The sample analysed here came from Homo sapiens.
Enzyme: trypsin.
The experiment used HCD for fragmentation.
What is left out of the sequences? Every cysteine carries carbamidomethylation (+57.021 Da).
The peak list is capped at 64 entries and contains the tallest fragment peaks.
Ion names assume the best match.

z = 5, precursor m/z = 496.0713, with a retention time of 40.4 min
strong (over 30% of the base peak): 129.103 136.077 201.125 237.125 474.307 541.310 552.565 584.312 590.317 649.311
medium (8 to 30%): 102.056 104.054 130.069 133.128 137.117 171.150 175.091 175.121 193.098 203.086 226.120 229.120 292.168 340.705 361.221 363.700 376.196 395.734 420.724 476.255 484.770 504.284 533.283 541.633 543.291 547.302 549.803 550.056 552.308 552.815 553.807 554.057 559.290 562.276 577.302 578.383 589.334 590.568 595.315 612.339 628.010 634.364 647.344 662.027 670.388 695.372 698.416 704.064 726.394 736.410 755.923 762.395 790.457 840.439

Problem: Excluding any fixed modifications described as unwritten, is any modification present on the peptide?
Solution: No, none.

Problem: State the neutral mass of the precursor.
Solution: The expression (m/z − 1.00728) × 5 evaluates to 2475.320 Da.

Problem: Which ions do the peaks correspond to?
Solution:
m/z 175.121: y1 +R
m/z 361.221: y3 +SV
m/z 474.307: y4 +L
m/z 589.334: y5 +D
m/z 726.394: y6 +H
m/z 363.700: y6^2
m/z 840.439: y7 +N
m/z 420.724: y7^2
m/z 484.770: y8^2 +K
m/z 541.310: y9^2 +L
m/z 634.364: y11^2 +SV
m/z 698.416: y12^2 +K
m/z 755.923: y13^2 +D
m/z 504.284: y13^3
m/z 547.302: y14^3 +E
m/z 590.317: y15^3 +E
m/z 628.010: y16^3 +I
m/z 695.372: y18^3 +TT
m/z 595.315: b5
m/z 584.312: b15^3
m/z 376.196: b3-NH3
m/z 476.255: b4-H2O
m/z 577.302: b5-H2O
m/z 237.125: a2
m/z 201.125: int LS
m/z 229.120: int DL
m/z 292.168: int YK
m/z 102.056: E immonium
m/z 136.077: Y immonium

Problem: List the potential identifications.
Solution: TYKTTIEEDKSVLKNHDLSVR [99%]

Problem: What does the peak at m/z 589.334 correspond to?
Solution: That peak, m/z 589.334, is y5: the last 5 residues (DLSVR), charge 1+.

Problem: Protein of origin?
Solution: Actin-histidine N-methyltransferase (SETD3, Q86TU7), residues 440 to 460.

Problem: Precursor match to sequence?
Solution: The expected m/z is 496.0667, making the error +9.4 ppm.

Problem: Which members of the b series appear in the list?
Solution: b5 and b15.